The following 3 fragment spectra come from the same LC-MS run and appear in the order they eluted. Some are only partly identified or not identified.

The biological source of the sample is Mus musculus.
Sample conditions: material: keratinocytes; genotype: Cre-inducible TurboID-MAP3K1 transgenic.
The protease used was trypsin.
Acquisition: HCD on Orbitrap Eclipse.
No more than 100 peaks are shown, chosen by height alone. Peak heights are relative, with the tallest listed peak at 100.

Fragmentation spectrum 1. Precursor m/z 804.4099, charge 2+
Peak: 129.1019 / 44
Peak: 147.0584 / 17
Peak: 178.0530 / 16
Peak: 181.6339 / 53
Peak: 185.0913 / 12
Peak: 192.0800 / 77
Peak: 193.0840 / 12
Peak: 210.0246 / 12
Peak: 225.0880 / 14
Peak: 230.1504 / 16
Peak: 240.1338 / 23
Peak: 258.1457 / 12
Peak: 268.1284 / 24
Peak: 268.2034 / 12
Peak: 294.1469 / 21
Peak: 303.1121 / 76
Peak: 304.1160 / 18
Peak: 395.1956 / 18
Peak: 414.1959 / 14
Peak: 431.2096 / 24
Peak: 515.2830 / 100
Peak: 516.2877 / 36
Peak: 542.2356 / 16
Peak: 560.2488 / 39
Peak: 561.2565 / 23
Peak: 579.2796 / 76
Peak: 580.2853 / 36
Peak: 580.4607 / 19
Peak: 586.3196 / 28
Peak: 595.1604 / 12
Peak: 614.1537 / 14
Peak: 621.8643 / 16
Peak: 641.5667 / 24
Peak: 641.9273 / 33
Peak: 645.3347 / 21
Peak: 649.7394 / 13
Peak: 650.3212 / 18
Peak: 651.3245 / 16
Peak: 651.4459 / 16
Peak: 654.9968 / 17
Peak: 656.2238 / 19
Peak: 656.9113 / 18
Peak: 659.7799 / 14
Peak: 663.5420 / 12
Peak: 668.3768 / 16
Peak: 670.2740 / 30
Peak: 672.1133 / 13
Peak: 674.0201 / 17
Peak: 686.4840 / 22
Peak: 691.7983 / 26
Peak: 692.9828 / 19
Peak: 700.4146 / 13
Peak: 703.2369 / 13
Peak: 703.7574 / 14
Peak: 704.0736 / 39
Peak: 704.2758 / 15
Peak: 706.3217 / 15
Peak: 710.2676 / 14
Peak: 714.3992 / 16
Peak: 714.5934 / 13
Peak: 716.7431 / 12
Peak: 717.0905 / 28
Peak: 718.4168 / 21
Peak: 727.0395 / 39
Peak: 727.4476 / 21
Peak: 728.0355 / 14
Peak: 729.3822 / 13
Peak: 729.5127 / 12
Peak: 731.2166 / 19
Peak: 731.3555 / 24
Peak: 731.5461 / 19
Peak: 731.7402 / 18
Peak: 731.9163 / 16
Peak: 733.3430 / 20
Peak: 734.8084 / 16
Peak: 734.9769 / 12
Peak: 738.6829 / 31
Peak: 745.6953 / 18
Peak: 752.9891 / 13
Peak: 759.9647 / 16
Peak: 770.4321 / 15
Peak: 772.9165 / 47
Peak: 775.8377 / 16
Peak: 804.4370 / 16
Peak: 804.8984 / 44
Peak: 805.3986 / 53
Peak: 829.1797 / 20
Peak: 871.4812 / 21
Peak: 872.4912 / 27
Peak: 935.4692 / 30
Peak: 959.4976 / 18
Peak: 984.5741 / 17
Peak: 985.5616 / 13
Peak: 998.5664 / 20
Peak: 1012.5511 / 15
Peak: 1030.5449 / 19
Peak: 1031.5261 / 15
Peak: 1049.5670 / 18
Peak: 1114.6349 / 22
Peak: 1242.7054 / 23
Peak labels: y5-CH4SO (515.2830), b2 (303.1121), y5 (579.2796), y1-H2O (129.1019), b4 (560.2488), y5-CH4SO M+1 (516.2877), y5 M+1 (580.2853), y6-CH4SO (586.3196), b3 (431.2096), b13²⁺ (731.3555), b4 M+1 (561.2565), y2 (294.1469), y9-CH4SO (871.4812), y6 (650.3212), b2 M+1 (304.1160), y3 (395.1956), a1 (147.0584), y10-CH4SO (984.5741), b4-H2O (542.2356), y2-CH4SO (230.1504)
Candidate: [Carbamyl]-MQKEITALAPSTM[Oxidation]K
Est. probability: 80%

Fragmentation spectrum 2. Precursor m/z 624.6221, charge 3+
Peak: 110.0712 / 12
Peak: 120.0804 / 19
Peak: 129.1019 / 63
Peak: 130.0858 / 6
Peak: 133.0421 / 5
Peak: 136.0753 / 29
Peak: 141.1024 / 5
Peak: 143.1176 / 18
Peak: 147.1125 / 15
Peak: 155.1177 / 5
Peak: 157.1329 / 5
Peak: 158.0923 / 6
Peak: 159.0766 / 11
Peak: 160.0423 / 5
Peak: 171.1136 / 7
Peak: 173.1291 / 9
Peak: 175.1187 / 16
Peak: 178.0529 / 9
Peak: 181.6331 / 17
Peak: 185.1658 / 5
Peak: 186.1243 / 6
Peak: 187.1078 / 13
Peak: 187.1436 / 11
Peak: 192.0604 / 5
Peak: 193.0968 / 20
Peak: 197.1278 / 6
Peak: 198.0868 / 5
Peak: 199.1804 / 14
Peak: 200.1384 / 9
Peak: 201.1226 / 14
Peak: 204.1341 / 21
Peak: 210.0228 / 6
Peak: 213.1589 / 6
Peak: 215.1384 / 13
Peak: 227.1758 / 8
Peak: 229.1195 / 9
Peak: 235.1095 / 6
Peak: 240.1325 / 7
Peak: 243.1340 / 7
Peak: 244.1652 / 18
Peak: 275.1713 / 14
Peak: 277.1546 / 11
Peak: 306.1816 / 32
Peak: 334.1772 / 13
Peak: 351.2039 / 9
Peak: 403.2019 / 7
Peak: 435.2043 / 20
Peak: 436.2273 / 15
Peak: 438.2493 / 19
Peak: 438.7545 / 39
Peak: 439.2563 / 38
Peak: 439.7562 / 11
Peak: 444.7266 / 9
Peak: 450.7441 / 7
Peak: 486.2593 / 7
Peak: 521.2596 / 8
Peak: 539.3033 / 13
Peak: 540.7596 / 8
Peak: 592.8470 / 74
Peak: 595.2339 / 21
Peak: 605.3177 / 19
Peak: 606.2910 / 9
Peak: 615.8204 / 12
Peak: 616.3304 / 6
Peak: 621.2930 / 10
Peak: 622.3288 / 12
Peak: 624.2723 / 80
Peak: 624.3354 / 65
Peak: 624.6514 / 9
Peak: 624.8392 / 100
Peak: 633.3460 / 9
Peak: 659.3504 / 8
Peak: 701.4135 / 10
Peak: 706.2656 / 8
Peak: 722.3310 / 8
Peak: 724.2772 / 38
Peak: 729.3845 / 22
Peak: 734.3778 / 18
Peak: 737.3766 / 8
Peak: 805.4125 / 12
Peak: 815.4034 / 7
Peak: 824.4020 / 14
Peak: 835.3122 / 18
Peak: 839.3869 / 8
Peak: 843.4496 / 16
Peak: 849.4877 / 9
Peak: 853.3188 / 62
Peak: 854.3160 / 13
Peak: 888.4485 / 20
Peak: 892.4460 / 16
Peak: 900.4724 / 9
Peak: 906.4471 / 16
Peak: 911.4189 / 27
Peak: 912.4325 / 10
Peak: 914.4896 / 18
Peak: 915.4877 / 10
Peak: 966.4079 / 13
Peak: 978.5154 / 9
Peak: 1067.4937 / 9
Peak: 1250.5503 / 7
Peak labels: no ion series assigned
Candidate: none found

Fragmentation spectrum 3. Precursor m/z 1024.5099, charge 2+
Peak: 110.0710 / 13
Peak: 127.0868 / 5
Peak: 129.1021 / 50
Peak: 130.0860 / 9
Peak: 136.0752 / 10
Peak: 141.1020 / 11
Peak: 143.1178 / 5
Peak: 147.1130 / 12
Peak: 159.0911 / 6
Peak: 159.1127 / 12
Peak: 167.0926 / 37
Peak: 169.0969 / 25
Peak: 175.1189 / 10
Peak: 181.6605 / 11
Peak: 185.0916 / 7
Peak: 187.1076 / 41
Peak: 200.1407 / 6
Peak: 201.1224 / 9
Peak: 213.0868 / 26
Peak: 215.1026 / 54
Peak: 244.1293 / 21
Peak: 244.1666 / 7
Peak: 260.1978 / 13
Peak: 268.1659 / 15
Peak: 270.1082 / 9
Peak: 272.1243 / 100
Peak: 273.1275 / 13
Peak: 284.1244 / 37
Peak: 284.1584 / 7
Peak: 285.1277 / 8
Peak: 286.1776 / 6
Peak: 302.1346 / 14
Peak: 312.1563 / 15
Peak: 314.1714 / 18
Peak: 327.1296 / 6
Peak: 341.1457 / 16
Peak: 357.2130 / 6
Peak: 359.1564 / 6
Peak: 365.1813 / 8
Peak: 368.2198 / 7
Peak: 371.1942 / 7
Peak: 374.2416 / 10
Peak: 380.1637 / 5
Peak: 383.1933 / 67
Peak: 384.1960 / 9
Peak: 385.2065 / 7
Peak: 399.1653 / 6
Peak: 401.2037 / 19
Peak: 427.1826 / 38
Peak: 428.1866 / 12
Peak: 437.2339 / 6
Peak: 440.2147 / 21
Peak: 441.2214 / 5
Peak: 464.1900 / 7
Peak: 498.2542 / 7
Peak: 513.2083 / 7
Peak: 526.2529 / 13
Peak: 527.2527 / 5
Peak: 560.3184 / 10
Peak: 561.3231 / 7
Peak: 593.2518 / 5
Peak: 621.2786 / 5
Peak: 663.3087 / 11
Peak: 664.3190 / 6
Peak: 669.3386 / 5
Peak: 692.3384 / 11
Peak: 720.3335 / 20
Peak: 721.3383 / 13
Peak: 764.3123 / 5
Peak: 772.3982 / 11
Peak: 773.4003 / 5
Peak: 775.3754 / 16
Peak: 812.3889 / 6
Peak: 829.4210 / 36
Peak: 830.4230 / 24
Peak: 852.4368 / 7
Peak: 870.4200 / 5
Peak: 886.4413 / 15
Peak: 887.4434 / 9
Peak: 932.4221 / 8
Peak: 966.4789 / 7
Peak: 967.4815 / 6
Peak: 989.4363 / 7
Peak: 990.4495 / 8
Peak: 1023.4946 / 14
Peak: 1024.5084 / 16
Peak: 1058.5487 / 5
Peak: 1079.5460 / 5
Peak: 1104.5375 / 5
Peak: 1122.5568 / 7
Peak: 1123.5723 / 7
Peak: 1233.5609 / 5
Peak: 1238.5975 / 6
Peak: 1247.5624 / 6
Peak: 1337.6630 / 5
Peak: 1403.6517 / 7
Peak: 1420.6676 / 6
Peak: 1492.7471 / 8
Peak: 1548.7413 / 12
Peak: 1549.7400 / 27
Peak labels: b4-H2O (383.1933), b2 (215.1026), y1-H2O (129.1021), a2 (187.1076), int(PDVD) (427.1826), int(DVS-H2O) (284.1244), y6 (829.4210), y6 M+1 (830.4230), b4 (401.2037), b3 (314.1714), parent²⁺ (1024.5084), int(VPD) (312.1563), y7 (886.4413), int(DVS) (302.1346), Imm-H (110.0710), int(PDVDV) (526.2529), y2 (260.1978), int(PDVD) M+1 (428.1866), y13 (1548.7413), y1 (147.1130), int(PDVDVH) (663.3087), y4 (560.3184), y3 (374.2416), y7 M+1 (887.4434), b4-H2O M+1 (384.1960), y1-NH3 (130.0860), int(DVS-H2O) M+1 (285.1277), int(SVP) (284.1584), int(GPD[Carbamidomethyl]W) (513.2083), int(HGPD[Carbamidomethyl]) (464.1900), y4 M+1 (561.3231), int(GPD[Carbamidomethyl]) (327.1296), Imm-W (159.0911), y6-NH3 (812.3889), y3-NH3 (357.2130), a3 (286.1776), int(PDVDV) M+1 (527.2527)
Candidate: VDVSVPDVDVHGPD[Carbamidomethyl]WNLK
Est. probability: 30%
Close rivals: VDVSVPDVDVH[Carbamidomethyl]GPDWNLK (confidence 20%); VDVSVPDVD[Carbamidomethyl]VHGPDWNLK (confidence 10%); VDVSVPD[Carbamidomethyl]VDVHGPDWNLK (confidence 10%)